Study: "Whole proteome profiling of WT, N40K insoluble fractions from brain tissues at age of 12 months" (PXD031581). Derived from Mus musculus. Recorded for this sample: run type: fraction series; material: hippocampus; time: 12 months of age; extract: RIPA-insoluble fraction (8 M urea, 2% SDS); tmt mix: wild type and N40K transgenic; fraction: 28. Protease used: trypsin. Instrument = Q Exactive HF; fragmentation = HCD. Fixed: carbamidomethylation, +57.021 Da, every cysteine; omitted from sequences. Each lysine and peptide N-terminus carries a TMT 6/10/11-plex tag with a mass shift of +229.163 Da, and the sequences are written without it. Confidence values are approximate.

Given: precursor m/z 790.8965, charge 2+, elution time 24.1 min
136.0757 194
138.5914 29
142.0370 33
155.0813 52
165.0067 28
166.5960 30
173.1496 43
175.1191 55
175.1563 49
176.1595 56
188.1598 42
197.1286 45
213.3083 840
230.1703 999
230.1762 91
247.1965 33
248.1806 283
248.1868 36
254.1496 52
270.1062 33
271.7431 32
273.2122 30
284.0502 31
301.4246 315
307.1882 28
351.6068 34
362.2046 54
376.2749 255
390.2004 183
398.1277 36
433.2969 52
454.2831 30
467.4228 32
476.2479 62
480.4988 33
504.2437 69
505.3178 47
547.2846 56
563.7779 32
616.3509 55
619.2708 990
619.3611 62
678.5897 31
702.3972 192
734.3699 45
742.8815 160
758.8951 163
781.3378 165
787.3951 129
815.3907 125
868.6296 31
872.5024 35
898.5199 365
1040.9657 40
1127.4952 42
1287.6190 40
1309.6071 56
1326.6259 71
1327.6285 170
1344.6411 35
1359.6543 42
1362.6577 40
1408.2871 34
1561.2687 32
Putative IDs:
#1 CNDPVM(+15.99)NEK: 0.99
Mods: oxidation on M6
Elemental formula: C59[13C]8H111N15[15N]2O22S2
Theoretical neutral mass: 1579.7740 Da
Precursor mass error: +2.8 ppm
Cleavages seen: 7 of 8
Protein: Connector enhancer of kinase suppressor of ras 2 (Cnksr2, Q80YA9)
Location: 941-949
Protein's organism: Mus musculus
Order taken from the database: P4-V5
Ion assignments: 230.1703 (whole tag), 362.2046 (a1), 376.2749 (y1), 390.2004 (b1), 476.2479 (a2), 504.2437 (b2), 505.3178 (y2), 619.2708 (b3), 619.3611 (y3), 702.3972 (y4-CH4SO), 758.8951 (parent-CH4SO²⁺), 787.3951 (a5), 815.3907 (b5), 898.5199 (y6-CH4SO)